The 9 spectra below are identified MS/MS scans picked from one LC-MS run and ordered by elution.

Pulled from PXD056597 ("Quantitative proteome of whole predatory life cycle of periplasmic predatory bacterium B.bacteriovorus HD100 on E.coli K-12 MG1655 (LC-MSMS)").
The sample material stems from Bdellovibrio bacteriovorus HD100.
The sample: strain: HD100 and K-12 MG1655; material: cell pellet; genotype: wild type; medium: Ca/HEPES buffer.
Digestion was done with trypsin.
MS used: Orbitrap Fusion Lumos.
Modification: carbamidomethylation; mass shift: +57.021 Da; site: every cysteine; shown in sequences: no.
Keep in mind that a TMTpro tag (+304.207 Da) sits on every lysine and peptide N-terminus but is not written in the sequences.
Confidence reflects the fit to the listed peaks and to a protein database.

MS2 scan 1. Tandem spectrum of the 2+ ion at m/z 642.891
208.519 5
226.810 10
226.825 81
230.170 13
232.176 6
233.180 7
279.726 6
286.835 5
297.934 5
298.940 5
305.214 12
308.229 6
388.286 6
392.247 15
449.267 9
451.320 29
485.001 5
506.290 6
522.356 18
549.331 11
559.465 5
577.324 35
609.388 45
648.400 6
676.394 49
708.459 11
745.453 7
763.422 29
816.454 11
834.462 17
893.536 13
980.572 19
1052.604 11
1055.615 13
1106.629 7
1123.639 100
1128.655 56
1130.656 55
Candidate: SGGAVSAK
Posterior probability: 99%
Alternative assignments: none in contention
Observed mass: 1283.767 Da
Peak identities:
305.214  tag ion
392.247  b1
449.267  b2
451.320  y1
506.290  b3
522.356  y2
549.331  a4
577.324  b4
609.388  y3
648.400  a5
676.394  b5
708.459  y4
763.422  b6
816.454  b7-H2O
834.462  b7
893.536  y7

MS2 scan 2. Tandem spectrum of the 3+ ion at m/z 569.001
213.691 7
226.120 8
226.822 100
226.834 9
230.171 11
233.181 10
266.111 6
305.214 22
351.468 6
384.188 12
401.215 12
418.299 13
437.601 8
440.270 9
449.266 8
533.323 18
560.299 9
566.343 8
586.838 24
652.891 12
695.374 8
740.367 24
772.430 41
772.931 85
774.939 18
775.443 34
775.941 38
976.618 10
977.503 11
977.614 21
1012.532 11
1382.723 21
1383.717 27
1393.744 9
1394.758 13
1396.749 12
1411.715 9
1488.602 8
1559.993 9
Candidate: IDKPGANPER
Posterior probability: 90%
Alternative assignments: none in contention
Observed mass: 1703.981 Da
Peak identities:
305.214  tag ion
384.188  y3-NH3
401.215  y3
418.299  b1
533.323  b2
586.838  y8^2+
652.891  b7^2+
740.367  y7

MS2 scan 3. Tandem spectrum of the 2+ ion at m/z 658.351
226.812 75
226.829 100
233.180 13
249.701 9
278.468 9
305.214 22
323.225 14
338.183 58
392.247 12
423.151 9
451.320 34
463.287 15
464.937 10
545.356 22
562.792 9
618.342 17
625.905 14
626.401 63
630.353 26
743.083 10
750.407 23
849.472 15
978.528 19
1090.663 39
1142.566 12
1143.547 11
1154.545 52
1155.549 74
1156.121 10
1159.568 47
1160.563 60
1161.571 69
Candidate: SAWTVEYR
Posterior probability: 90%
Alternative assignments: none in contention
Observed mass: 1314.687 Da
Peak identities:
305.214  tag ion
338.183  y2
392.247  b1
463.287  b2
750.407  b4
849.472  b5
978.528  b6

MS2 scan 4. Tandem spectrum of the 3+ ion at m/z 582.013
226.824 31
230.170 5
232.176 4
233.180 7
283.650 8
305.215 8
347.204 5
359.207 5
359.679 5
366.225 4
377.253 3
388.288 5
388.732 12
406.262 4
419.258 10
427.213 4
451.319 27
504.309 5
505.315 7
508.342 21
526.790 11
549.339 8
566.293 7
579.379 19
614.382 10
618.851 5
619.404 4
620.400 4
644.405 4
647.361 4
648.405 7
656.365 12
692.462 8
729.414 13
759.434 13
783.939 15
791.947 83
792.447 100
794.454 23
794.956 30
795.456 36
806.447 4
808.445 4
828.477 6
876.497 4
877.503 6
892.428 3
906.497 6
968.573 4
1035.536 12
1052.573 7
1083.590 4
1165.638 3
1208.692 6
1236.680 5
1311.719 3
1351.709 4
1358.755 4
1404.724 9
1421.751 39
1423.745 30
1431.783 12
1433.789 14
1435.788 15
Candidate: TVRDFELAGK
Posterior probability: 99%
Alternative assignments: none in contention
Observed mass: 1743.017 Da
Peak identities:
305.215  tag ion
388.732  b4^2+
406.262  b1
451.319  y1
508.342  y2
526.790  b6^2+
579.379  y3
618.851  b8^2+
644.405  b3-NH3
647.361  b9^2+
692.462  y4
759.434  b4-NH3
906.497  b5-NH3
968.573  y6
1035.536  b6-NH3
1052.573  b6
1083.590  y7
1208.692  a8
1236.680  b8

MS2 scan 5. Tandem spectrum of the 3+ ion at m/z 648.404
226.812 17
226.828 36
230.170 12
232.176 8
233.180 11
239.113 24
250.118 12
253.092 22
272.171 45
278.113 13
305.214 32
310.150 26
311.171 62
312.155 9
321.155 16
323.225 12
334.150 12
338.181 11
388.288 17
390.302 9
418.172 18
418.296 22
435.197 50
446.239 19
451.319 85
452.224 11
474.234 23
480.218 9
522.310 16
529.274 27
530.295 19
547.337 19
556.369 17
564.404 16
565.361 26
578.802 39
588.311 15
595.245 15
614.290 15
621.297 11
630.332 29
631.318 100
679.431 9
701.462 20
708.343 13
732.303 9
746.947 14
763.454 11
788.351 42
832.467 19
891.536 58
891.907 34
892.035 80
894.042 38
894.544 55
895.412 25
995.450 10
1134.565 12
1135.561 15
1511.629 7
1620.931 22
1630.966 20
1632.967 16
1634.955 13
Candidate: IEGLDKIDK
Posterior probability: 90%
Alternative assignments: none in contention
Observed mass: 1942.190 Da
Peak identities:
305.214  tag ion
390.302  a1
418.296  b1
451.319  y1
547.337  b2
556.369  y4^2+
679.431  y3
746.947  b8^2+
763.454  y8^2+
832.467  b5

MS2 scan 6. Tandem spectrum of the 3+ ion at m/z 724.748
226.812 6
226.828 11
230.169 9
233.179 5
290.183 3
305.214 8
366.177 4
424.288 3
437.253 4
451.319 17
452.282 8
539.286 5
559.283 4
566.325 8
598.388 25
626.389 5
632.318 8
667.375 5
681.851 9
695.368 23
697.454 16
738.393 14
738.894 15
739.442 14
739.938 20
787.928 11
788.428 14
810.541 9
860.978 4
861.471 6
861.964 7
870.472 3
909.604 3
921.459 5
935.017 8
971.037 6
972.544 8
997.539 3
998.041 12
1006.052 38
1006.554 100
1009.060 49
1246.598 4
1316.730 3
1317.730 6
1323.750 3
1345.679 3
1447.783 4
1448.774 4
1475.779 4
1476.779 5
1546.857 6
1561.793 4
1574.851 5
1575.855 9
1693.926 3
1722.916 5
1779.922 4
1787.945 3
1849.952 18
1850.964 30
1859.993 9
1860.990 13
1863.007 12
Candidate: FNEPERGEVIVFK
Posterior probability: 99%
Alternative assignments: none in contention
Observed mass: 2171.222 Da
Peak identities:
305.214  tag ion
424.288  a1
451.319  y1
452.282  b1
539.286  b6^2+
559.283  b7-NH3^2+
566.325  b2
598.388  y2
626.389  y8^2+
632.318  b8^2+
667.375  a3
681.851  b9^2+
695.368  b3
697.454  y3
738.393  b10^2+
738.894  b10^2+ M+1
739.442  y10^2+
739.938  y10^2+ M+1
787.928  b11^2+
788.428  b11^2+ M+1
810.541  y4
860.978  y12^2+
909.604  y5
921.459  b5
1246.598  b8-NH3
1345.679  b9-NH3
1447.783  a10
1448.774  a10 M+1
1475.779  b10
1476.779  b10 M+1
1546.857  a11
1574.851  b11
1575.855  b11 M+1

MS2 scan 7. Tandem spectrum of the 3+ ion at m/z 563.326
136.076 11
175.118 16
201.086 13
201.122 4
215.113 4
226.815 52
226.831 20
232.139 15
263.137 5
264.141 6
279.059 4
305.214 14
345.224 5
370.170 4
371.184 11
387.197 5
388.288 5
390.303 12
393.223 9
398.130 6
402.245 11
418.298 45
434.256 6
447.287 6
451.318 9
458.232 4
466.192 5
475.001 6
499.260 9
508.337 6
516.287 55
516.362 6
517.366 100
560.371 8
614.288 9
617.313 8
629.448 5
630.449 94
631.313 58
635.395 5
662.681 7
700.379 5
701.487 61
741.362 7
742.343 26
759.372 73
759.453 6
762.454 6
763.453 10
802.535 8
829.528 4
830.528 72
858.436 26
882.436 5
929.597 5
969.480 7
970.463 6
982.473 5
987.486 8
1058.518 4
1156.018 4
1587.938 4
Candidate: IVLAEVQDNGIGR
Posterior probability: 99%
Alternative assignments: none in contention
Observed mass: 1686.956 Da
Peak identities:
175.118  y1
201.086  int. AE
215.113  y2-NH3
232.139  y2
305.214  tag ion
345.224  y3
371.184  y7-H2O^2+
390.303  a1
402.245  y4
418.298  b1
499.260  y5-NH3
516.287  y5
517.366  b2
614.288  y6-NH3
630.449  b3
631.313  y6
701.487  b4
741.362  y7-H2O
742.343  y7-NH3
759.372  y7
802.535  a5
830.528  b5
858.436  y8
929.597  b6
969.480  y9-H2O
970.463  y9-NH3
987.486  y9
1058.518  y10

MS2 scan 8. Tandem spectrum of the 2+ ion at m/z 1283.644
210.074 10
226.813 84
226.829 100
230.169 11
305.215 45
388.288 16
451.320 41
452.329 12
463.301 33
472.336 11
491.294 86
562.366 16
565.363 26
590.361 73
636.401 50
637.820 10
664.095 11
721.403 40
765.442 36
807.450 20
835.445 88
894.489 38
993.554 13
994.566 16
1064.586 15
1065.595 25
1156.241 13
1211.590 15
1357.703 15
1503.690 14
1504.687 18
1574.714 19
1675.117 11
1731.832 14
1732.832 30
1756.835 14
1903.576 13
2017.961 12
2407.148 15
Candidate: WVMNPYDEYAVEEANK
Posterior probability: 99%
Alternative assignments: none in contention
Observed mass: 2565.273 Da
Peak identities:
305.215  tag ion
451.320  y1
463.301  a1
491.294  b1
562.366  a2
565.363  y2
590.361  b2
636.401  y3
721.403  b3
765.442  y4
807.450  a4
835.445  b4
894.489  y5
993.554  y6
994.566  y6 M+1
1064.586  y7
1731.832  y12
1732.832  y12 M+1

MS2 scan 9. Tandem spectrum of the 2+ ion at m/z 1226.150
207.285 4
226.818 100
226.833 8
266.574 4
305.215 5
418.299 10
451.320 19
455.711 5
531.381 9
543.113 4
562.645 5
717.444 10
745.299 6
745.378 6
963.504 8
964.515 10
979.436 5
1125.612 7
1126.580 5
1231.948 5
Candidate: LLGEMDYVTGNSSSELK
Posterior probability: 90%
Alternative assignments: none in contention
Observed mass: 2450.285 Da
Peak identities:
305.215  tag ion
418.299  b1
451.320  y1
531.381  b2
717.444  b4
963.504  b6
964.515  b6 M+1
1125.612  y8
1126.580  b7